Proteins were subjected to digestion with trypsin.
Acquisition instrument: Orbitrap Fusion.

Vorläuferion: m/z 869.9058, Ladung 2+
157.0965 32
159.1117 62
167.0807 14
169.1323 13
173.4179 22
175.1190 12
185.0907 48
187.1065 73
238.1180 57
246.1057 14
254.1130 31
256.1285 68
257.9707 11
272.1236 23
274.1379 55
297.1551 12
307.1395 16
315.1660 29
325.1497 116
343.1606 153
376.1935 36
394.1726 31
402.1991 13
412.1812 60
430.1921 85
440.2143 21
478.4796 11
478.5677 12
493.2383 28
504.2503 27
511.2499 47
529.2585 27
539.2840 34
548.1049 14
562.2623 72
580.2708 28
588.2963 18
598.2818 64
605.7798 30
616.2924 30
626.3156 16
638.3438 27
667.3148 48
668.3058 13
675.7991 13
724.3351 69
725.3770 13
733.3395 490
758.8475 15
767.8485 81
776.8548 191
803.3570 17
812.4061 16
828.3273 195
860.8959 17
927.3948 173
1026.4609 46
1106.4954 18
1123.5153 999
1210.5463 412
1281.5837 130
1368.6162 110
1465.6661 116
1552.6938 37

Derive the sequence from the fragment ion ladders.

The precursor has m/z 869.9058 and charge 2+, which gives a neutral mass of 1737.797 Da.

The y series is read from the C-terminus and starts from water plus a proton (19.018):
y1 175.1190: +156.1012 = R
y3 376.1935: +201.0745 = a gap that may be N + S (this step gives no order)
y4 504.2503: +128.0568 = Q
y5 667.3148: +163.0645 = Y
y6 828.3273: +161.0125 = C(+58.01)
y7 927.3948: +99.0675 = V
y8 1026.4609: +99.0661 = V
y9 1123.5153: +97.0544 = P
y10 1210.5463: +87.0310 = S
y11 1281.5837: +71.0374 = A
y12 1368.6162: +87.0325 = S
y13 1465.6661: +97.0499 = P
y14 1552.6938: +87.0277 = S
Beyond the last y ion, up to the whole peptide (MH+): 186.11 = a gap that may be S + V (this step gives no order)

Start at 1.007 (a proton) and follow the b series from the N-terminus:
b(n) 187.1065: +186.0992 = a gap that may be W, or S + V (this step gives no order)
b(n) 274.1379: +87.0314 = S
b(n) 529.2585: +255.1206 = unidentified residues
b(n) 616.2924: +87.0339 = S
b(n) 812.4061: +196.1137 = a gap that may be P + V (this step gives no order)

Putting the steps together: [gap 186.0992]SPSASPVVC[Carboxymethyl]YQ[gap 201.0745]R. This is not a full sequence.

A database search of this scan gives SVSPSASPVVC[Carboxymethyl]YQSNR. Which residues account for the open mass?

- SV: calculated 186.100, observed 186.0992
- SN: calculated 201.075, observed 201.0745
Its calculated mass is 1737.799 Da, and the precursor gives 1737.797.

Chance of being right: 0.99
Annotation: SP-CO internal (157.0965); a2 (159.1117); SP-H2O internal (167.0807); y1 (175.1190); SP internal (185.0907); b2 (187.1065); SAS internal (246.1057); SPS-H2O internal (254.1130); b3-H2O (256.1285); SPS internal (272.1236); b3 (274.1379); SPSA internal (343.1606); y3 (376.1935); b5-H2O (440.2143); y4 (504.2503); b6-H2O (511.2499); b6 (529.2585); PSASPV internal (539.2840); y9++ (562.2623); a7 (588.2963); b7-H2O (598.2818); y10++ (605.7798); b7 (616.2924); y5 (667.3148); y12-H2O++ (675.7991); y13-H2O++ (724.3351); y13++ (733.3395); y14-H2O++ (767.8485); y14++ (776.8548); b9 (812.4061); y6 (828.3273); precursor-H2O++ (860.8959); y7 (927.3948); y8 (1026.4609); y9-NH3 (1106.4954); y9 (1123.5153); y10 (1210.5463); y11 (1281.5837); y12 (1368.6162); y13 (1465.6661); y14 (1552.6938)